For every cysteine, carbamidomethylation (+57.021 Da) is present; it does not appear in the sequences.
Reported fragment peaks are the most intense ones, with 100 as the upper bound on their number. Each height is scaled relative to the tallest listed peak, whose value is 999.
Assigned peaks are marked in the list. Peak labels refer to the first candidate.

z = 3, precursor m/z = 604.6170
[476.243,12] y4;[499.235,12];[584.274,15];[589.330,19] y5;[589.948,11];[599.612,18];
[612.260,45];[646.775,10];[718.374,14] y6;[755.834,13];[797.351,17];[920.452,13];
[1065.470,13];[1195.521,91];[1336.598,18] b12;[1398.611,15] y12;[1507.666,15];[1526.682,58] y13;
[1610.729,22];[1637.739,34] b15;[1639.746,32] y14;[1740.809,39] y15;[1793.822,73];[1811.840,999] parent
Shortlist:
1) ATLQAEQLSNELATER and a calcium ion in place of two protons (+37.947 Da), position not fixed by the fragments	40%
2) none of these	60%
Precursor neutral mass: 1810.829 Da

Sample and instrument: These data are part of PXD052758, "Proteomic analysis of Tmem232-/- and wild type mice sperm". Organism(s): Mus musculus. The study asks how loss of the transmembrane protein TMEM232 causes immotile, malformed sperm and male infertility in mice. Sperm from caudal epididymides of three Tmem232 knockout and three wild-type adult mice were compared by TMT-labelled quantitative proteomics. Experimental condition: material: sperm from caudal epididymis; time: 8 weeks old; multiplexed genotypes: Tmem232 knockout and wild type. Protein cleavage by trypsin. Source instrument: timsTOF Pro. Where isotope peaks gave a fragment's charge, it was converted to its singly charged m/z.